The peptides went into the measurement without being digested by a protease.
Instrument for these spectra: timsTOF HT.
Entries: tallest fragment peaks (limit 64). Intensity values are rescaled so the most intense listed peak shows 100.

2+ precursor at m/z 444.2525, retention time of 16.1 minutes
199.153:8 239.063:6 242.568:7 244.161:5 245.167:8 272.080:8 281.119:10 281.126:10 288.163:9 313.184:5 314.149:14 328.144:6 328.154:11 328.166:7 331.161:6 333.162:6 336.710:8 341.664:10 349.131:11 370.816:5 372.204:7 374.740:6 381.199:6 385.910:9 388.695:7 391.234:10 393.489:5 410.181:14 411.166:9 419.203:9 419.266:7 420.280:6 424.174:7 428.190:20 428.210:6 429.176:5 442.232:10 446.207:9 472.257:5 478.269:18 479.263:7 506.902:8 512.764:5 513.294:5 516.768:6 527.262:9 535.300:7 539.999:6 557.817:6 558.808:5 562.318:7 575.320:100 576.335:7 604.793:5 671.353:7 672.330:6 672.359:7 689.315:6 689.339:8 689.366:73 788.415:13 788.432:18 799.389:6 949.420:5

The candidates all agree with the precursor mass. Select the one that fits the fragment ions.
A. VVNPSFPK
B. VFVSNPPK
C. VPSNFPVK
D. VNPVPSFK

A fits best.

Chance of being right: 0.99
Explained peaks: 244.16 -> y2, 288.16 -> y5²⁺, 313.18 -> b3, 391.23 -> y3, 446.21 -> int NPSF, 478.27 -> y4, 479.26 -> b5-H2O, 575.32 -> y5, 671.35 -> y6-H2O, 672.33 -> y6-NH3, 689.37 -> y6, 788.43 -> y7